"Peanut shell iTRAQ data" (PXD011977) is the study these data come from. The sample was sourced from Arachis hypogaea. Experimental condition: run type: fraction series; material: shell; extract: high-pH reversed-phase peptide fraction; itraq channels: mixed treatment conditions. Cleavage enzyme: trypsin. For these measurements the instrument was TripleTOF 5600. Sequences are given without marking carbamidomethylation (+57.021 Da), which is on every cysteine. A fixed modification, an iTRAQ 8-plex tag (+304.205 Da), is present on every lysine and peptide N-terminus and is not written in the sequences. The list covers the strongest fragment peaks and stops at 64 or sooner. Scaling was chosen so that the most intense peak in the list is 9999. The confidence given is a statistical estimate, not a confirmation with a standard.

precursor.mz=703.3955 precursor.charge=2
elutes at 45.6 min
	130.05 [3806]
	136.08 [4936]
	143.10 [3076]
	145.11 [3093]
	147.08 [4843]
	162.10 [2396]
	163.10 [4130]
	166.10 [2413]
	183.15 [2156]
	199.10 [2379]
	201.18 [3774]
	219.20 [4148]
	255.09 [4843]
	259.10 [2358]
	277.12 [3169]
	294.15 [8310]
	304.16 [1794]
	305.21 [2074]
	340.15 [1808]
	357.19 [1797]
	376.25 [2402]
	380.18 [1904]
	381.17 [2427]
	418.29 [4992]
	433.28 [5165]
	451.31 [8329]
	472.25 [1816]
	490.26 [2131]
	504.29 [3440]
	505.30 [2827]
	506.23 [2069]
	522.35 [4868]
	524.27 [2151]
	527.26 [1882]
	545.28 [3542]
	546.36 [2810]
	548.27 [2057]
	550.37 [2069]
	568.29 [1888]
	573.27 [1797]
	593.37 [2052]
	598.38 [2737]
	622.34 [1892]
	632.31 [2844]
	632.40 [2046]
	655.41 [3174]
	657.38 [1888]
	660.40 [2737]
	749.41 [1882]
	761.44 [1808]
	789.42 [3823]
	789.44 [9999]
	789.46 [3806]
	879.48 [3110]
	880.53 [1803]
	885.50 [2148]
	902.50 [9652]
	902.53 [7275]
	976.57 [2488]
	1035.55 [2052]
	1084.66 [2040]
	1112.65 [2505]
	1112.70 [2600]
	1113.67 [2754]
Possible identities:
1. QLNELPIFQ (confidence 99%)
Molecular formula: C58[13C]7H104N15[15N]O18 | Calculated monoisotopic mass: 1404.7920 Da | Error: -11.0 ppm | Intensity explained: 27% | Backbone bonds with an ion: 7 of 8 | Measured neutral mass: 1404.776 Da | Order taken from the database: P6-I7
Annotation: 789.44 [b4]; 294.15 [y2]; 902.53 [b5]; 433.28 [b1]; 147.08 [y1]; 504.29 [y4]; 277.12 [y2-NH3]; 546.36 [b2]; 660.40 [b3]; 1112.65 [b7]; 885.50 [b5-NH3]; 305.21 [intact tag]; 632.40 [a3]